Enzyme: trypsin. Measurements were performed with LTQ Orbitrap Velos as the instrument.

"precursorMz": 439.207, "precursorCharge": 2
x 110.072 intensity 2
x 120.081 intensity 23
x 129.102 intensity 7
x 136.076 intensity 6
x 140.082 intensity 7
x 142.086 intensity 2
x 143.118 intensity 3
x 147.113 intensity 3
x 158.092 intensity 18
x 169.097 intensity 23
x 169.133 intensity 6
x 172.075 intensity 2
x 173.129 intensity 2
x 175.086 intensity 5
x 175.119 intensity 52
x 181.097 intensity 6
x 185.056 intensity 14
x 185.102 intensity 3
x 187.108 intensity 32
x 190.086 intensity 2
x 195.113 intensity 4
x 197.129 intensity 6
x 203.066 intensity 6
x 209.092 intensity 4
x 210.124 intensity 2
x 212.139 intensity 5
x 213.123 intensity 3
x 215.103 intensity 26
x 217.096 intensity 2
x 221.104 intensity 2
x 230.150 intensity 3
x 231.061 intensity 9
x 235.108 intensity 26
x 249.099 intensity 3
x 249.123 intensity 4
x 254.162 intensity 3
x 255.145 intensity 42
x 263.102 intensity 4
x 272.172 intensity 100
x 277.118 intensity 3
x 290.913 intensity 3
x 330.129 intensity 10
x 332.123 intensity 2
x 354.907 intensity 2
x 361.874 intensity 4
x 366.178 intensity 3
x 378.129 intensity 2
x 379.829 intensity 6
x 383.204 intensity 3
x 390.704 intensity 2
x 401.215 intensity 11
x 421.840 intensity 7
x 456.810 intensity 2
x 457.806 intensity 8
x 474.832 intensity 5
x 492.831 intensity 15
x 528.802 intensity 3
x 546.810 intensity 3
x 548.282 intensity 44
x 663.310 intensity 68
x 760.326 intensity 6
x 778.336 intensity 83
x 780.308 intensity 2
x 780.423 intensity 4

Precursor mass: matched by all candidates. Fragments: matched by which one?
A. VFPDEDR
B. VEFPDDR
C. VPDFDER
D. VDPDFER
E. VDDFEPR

(E)
Looking at matched b and y ions, we get 2 for A, 2 for B, 3 for C, 4 for D and 8 for E.

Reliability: confident
Ions assigned: y1 +R 175.119; y2 +P 272.172; y3 +E 401.215; y4 +F 548.282; y5 +D 663.310; y6 +D 778.336; b2 +VD 215.103; b3 +D 330.129; y1-NH3 158.092; y2-H2O 254.162; y2-NH3 255.145; y3-H2O 383.204; y6-H2O 760.326; a2 187.108; int DD-CO 203.066; int DD 231.061; int DF-CO 235.108; int FE-CO 249.123; int DF 263.102; int FE 277.118; int DDF 378.129; immonium F 120.081